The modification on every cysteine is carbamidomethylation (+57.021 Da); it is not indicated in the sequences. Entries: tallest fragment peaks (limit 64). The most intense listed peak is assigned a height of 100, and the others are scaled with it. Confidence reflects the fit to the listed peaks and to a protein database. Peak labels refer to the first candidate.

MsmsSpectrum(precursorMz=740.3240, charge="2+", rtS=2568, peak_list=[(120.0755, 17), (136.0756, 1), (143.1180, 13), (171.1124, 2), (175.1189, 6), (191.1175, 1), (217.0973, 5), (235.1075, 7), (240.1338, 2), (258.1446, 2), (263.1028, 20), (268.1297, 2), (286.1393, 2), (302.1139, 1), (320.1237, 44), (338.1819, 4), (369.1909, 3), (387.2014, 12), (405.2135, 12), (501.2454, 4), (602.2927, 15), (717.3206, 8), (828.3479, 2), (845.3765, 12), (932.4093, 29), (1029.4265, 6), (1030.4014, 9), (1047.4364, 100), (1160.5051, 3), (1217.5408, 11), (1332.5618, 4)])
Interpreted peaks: y(1) (175.1189), y(2) (338.1819), y(3) (501.2454), y(4) (602.2927), y(5) (717.3206), y(6) (845.3765), y(7) (932.4093), y(8) (1047.4364), y(10) (1217.5408), y(11) (1332.5618), b(2) (263.1028), b(3) (320.1237), y(6)-NH3 (828.3479), y(8)-H2O (1029.4265), y(8)-NH3 (1030.4014), b(3)-H2O (302.1139), a(2) (235.1075), internal GI-CO (143.1180), internal GI (171.1124), internal DGI (286.1393), imm. Y (136.0756)
Likeliest peptide: FDGIN(deam)SQDTYYR
Confidence: 99%
Runners-up: none found
PTMs: deamidation on N5; Chemical formula: C65H90N16O24; Error: +1.4 ppm; Bond coverage: 11 of 11; Protein: 2',3'-cyclic-nucleotide 3'-phosphodiesterase (SMACR_03260, A0A8S9A1P6); Residues: 86-97; Neutral mass: 1478.633 Da; Order not fixed by the main ion series: none

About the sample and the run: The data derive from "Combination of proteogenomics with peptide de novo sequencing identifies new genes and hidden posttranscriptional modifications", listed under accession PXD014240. Derived from Sordaria macrospora. Conditions of this sample: strain: R19027 (wild type); genotype: wild type; genome: PRJNA391581; material: mycelium; time: 7 days; medium: BMM liquid medium; method: trypsin digestion, pH 8. The digestion used trypsin.